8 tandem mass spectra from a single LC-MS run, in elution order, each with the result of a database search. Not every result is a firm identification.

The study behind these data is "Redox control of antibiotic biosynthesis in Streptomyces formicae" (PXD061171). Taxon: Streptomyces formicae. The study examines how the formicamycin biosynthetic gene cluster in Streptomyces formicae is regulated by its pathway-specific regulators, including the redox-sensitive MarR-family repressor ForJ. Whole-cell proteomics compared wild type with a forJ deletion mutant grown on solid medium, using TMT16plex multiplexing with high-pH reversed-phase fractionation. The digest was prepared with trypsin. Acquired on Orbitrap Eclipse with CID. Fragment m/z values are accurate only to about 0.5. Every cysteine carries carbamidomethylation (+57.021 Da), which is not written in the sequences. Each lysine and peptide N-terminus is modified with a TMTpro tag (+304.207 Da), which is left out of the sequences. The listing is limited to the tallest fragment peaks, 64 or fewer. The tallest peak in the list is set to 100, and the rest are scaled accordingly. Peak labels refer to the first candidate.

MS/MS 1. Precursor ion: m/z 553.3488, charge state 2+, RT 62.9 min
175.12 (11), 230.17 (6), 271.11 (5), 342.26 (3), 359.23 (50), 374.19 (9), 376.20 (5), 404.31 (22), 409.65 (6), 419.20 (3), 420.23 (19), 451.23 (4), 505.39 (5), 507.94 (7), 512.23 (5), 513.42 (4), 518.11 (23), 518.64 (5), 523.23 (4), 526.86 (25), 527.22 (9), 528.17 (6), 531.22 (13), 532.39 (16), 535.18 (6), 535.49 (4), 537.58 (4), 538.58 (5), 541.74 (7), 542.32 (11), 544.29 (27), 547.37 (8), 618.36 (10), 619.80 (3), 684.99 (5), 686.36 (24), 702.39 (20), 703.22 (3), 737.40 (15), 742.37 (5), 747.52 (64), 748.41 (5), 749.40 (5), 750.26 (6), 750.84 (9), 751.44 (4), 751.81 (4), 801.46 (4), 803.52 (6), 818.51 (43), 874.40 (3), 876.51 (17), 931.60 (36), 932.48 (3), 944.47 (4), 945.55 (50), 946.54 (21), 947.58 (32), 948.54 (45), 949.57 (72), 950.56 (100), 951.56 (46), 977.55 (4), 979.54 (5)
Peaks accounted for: {"175.12": "y1", "359.23": "y3", "702.39": "y6", "404.31": "b1", "505.39": "b2", "618.36": "b3", "747.52": "b4", "818.51": "b5", "931.60": "b6", "271.11": "y2-NH3", "342.26": "y3-NH3", "376.20": "a1", "544.29": "precursor-H2O++", "703.22": "y6 iso1", "748.41": "b4 iso1", "932.48": "b6 iso1"}
Likeliest peptide: VTIEAIR
Assignment confidence: leaning
Next best: VTIEALR (doubtful)
I/L variants: identical fragment masses.

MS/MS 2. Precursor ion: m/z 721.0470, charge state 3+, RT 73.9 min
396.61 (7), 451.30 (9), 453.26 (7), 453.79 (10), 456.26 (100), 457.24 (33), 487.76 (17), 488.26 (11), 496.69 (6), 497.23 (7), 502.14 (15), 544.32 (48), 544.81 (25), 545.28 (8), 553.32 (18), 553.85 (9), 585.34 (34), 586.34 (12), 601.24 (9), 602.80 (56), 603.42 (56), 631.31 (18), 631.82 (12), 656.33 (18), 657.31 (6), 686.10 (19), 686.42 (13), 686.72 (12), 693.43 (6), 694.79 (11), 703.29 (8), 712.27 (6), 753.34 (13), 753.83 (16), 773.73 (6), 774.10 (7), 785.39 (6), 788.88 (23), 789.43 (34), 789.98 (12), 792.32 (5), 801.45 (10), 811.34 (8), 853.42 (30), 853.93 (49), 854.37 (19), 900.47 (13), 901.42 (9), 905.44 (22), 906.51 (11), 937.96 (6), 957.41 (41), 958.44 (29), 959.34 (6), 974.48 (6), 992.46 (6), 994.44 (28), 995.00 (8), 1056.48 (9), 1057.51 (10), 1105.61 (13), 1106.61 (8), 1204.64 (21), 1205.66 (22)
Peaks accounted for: {"456.26": "y4", "585.34": "y5", "656.33": "y6", "785.39": "y7", "900.47": "y8", "957.41": "y9", "1056.48": "y10", "792.32": "b4", "905.44": "b5", "453.26": "b5++", "992.46": "b6", "1105.61": "b7", "1204.64": "b8", "602.80": "b8++", "631.31": "b9++", "753.83": "b11++", "788.88": "b12++", "853.42": "b13++", "937.96": "b15++", "994.44": "b16++", "703.29": "b3-H2O", "974.48": "b6-H2O", "693.43": "a3", "457.24": "y4 iso1", "586.34": "y5 iso1", "657.31": "y6 iso1", "901.42": "y8 iso1", "906.51": "b5 iso1", "958.44": "y9 iso1", "1106.61": "b7 iso1"}
Likeliest peptide: CQQALSLVGDEAEPALR
Assignment confidence: confident
Mass error: +1.0 ppm; Species: Streptomyces formicae

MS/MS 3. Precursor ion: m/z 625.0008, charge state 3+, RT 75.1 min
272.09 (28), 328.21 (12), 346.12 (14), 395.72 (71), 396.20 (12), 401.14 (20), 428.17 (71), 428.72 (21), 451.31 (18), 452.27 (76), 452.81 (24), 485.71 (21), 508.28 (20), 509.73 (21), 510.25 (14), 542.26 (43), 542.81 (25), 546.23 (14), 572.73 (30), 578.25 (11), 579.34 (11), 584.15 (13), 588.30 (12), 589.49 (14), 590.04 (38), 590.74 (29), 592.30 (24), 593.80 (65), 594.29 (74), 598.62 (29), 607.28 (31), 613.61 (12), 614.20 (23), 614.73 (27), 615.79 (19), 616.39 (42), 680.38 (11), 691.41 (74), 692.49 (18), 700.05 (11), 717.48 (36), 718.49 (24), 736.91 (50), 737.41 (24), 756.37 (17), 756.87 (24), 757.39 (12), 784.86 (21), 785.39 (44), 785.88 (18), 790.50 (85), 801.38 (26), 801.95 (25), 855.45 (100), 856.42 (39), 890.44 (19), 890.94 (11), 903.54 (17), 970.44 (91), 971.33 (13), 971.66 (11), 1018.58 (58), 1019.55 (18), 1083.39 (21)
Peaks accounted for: {"272.09": "y2", "401.14": "y3", "855.45": "y7", "428.17": "y7++", "970.44": "y8", "485.71": "y8++", "542.26": "y9++", "592.30": "b3", "691.41": "b4", "790.50": "b5", "903.54": "b6", "1018.58": "b7", "509.73": "b7++", "680.38": "b10++", "736.91": "b11++", "801.38": "b12++", "692.49": "b4 iso1", "856.42": "y7 iso1", "971.33": "y8 iso1", "1019.55": "b7 iso1"}
Likeliest peptide: ATDVVLDPDELEPR
Assignment confidence: confident
Mass error: +0.2 ppm; Species: Streptomyces formicae

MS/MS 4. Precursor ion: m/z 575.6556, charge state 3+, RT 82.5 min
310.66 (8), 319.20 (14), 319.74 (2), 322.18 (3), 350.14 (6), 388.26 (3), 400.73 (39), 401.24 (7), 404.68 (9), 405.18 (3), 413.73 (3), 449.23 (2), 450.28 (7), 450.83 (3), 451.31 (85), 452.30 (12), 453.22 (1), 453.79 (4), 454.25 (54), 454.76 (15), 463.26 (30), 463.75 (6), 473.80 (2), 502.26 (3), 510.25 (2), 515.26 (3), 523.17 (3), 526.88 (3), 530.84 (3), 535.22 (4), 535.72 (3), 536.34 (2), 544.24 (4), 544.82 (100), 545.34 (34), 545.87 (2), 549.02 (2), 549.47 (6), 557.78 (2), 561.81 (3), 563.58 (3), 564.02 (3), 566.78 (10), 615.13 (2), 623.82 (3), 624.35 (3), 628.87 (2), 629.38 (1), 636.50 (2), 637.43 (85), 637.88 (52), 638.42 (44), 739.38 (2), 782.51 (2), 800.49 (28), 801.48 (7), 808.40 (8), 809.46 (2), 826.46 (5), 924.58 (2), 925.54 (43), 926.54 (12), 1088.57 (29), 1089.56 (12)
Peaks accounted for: {"451.31": "y1", "637.43": "y2", "319.20": "y2++", "800.49": "y3", "400.73": "y3++", "450.28": "y4++", "739.38": "b4", "826.46": "b5", "413.73": "b5++", "925.54": "b6", "1088.57": "b7", "544.82": "b7++", "637.88": "b8++", "808.40": "b5-H2O", "404.68": "b5-H2O++", "454.25": "b6-H2O++", "463.26": "b6++ or a2", "452.30": "y1 iso1", "801.48": "y3 iso1", "809.46": "b5-H2O iso1", "926.54": "b6 iso1", "1089.56": "b7 iso1"}
Likeliest peptide: EGTFSVYWK
Assignment confidence: fairly confident
Next best: EGFTSVYWK (doubtful)
These differ by one swap of neighbours.
Mass error: +1.1 ppm; Species: Streptomyces formicae

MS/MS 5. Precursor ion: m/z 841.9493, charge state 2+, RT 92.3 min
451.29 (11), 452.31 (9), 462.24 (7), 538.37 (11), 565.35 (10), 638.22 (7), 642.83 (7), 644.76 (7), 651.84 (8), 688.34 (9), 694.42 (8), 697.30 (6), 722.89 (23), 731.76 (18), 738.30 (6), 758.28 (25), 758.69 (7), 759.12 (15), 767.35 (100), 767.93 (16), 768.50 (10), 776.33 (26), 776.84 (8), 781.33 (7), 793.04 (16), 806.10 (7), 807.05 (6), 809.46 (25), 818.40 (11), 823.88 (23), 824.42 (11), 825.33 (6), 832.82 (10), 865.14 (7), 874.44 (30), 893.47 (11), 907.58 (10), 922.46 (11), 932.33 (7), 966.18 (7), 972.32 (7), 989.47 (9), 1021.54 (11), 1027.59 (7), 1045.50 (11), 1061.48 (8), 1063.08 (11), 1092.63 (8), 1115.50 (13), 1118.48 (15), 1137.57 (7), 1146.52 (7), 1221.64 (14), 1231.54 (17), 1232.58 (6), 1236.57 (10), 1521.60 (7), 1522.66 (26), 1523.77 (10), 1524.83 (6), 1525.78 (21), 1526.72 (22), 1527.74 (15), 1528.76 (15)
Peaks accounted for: {"462.24": "y4", "874.44": "y8", "989.47": "y9", "1118.48": "y10", "1231.54": "y11", "565.35": "b2", "694.42": "b3", "809.46": "b4", "922.46": "b5", "1021.54": "b6", "1092.63": "b7", "1221.64": "b8", "781.33": "a4", "832.82": "precursor-H2O++", "1232.58": "y11 iso1"}
Likeliest peptide: FIEDLVAEESAR
Assignment confidence: confident
Mass error: -0.4 ppm; Species: Streptomyces formicae

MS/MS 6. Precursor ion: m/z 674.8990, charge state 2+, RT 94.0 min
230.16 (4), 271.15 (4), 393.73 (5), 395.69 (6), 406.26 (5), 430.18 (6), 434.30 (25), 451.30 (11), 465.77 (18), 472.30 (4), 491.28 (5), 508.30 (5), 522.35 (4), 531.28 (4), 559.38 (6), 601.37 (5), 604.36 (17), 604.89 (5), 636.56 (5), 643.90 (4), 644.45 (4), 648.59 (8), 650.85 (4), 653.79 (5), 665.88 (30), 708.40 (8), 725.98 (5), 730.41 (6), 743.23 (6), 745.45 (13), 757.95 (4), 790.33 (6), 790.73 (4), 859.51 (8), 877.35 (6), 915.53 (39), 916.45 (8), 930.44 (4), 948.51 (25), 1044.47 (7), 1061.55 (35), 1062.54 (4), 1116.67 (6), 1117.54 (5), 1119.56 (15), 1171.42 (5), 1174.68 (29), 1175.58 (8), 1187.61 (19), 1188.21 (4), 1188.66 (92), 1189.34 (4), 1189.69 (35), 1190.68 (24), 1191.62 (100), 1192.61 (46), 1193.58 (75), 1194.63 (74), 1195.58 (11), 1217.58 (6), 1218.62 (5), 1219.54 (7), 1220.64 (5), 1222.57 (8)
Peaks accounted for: {"472.30": "y4", "559.38": "y5", "745.45": "y6", "915.53": "y8", "434.30": "b1", "491.28": "b2", "604.36": "b3", "790.33": "b4", "877.35": "b5", "948.51": "b6", "1061.55": "b7", "1174.68": "b8", "859.51": "b5-H2O", "930.44": "b6-H2O", "406.26": "a1", "665.88": "precursor-H2O++", "916.45": "y8 iso1", "1062.54": "b7 iso1", "1175.58": "b8 iso1"}
Likeliest peptide: EGLWSALLR
Assignment confidence: confident
Mass error: -0.1 ppm

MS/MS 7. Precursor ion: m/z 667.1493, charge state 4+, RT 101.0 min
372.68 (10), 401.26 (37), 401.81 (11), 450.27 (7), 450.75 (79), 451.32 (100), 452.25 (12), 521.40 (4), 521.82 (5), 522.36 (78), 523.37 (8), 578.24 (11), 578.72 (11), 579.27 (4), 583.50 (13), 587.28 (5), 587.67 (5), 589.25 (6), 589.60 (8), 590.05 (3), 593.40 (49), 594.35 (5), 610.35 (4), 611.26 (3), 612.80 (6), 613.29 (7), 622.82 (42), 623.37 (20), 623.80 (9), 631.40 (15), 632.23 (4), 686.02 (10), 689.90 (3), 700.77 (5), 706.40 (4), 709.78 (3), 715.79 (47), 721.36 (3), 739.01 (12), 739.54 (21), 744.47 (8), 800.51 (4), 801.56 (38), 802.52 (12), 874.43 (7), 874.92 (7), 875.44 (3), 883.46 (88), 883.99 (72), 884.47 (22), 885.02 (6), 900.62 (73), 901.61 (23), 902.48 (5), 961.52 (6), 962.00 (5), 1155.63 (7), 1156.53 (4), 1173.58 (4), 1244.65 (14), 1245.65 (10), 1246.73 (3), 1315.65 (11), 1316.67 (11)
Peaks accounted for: {"451.32": "y1", "522.36": "y2", "593.40": "y3", "706.40": "y4", "578.72": "y8++", "721.36": "y11++", "883.46": "y14++", "961.52": "y16++", "631.40": "b4", "744.47": "b5", "801.56": "b6", "401.26": "b6++", "900.62": "b7", "612.80": "b10++", "689.90": "b12-H2O++", "452.25": "y1 iso1", "523.37": "y2 iso1", "594.35": "y3 iso1", "632.23": "b4 iso1", "802.52": "b6 iso1"}
Likeliest peptide: VVAGIGVPQVTAIYEASLAAK
Assignment confidence: confident
Mass error: -1.1 ppm; Species: Streptomyces formicae

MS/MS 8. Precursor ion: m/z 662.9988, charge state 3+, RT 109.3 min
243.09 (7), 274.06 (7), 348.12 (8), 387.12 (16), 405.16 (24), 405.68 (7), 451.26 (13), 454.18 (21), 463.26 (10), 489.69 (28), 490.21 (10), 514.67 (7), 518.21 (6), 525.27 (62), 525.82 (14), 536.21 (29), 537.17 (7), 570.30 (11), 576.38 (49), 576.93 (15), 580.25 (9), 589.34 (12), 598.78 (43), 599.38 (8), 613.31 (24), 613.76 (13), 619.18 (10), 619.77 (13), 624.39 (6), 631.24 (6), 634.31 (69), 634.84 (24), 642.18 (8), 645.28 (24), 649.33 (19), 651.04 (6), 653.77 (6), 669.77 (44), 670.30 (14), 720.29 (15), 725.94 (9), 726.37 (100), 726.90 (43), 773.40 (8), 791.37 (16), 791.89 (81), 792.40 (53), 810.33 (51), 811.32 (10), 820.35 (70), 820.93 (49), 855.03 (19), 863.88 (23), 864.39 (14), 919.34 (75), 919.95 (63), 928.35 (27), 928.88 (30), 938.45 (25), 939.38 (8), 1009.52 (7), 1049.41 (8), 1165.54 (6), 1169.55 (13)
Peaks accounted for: {"348.12": "y3", "405.16": "y4", "536.21": "y5", "649.33": "y6", "720.29": "y7", "791.37": "y8", "938.45": "y9", "1009.52": "y10", "624.39": "b3", "810.33": "b5", "405.68": "b5++", "1049.41": "b8", "525.27": "b8++", "598.78": "b9++", "634.31": "b10++", "669.77": "b11++", "726.37": "b12++", "791.89": "b13++", "820.35": "b14++", "863.88": "b15++", "928.88": "b16++", "243.09": "y2-H2O", "387.12": "y4-H2O", "518.21": "y5-H2O", "631.24": "y6-H2O", "773.40": "y8-H2O", "855.03": "b15-H2O++", "919.34": "b16-H2O++", "537.17": "y5 iso1", "811.32": "b5 iso1", "939.38": "y9 iso1"}
Likeliest peptide: GFDADPAAFAALMGSEL
Assignment confidence: fairly confident
Mass error: +0.8 ppm; Species: Streptomyces formicae